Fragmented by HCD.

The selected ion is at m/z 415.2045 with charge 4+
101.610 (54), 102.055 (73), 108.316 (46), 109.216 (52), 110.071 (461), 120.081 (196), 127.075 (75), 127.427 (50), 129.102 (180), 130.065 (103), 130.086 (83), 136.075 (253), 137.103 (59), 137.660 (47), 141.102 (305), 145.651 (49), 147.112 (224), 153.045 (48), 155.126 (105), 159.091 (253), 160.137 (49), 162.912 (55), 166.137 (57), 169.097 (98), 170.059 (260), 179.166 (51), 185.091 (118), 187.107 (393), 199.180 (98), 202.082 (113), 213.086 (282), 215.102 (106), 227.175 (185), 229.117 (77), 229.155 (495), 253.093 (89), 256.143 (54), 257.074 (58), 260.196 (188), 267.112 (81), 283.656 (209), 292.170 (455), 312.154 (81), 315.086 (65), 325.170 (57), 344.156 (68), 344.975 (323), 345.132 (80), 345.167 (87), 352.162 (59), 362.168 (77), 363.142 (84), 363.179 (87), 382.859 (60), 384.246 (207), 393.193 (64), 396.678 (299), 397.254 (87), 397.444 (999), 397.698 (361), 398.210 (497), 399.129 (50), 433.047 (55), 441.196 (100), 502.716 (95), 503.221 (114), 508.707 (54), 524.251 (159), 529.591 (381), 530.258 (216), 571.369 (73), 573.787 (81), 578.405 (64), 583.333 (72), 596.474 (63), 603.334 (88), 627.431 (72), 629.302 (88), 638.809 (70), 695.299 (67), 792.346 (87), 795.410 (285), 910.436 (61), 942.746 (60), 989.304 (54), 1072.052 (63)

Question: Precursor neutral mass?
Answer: 1656.789 Da = 4 × (m/z − 1.00728).

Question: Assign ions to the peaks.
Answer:
147.112 y1 +K
260.196 y2 +L
397.254 y3 +H
583.333 y4 +W
292.170 y4++
795.410 y6 +PD
398.210 y6++
910.436 y7 +D
524.251 y8++ +H
573.787 y9++ +V
382.859 y9+++
529.591 y13+++
397.444 y13++++
169.097 b2 +AP
129.102 y1-H2O
130.086 y1-NH3
283.656 y4-NH3++
629.302 y10-H2O++
141.102 a2
312.154 internal PDV
352.162 internal VHD
441.196 internal PDVE
102.055 imm. E
110.071 imm. H
159.091 imm. W
397.698 y13++++ M+1

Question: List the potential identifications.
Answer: APDVEVHDPDWHLK
Posterior probability: 99%
Next best: -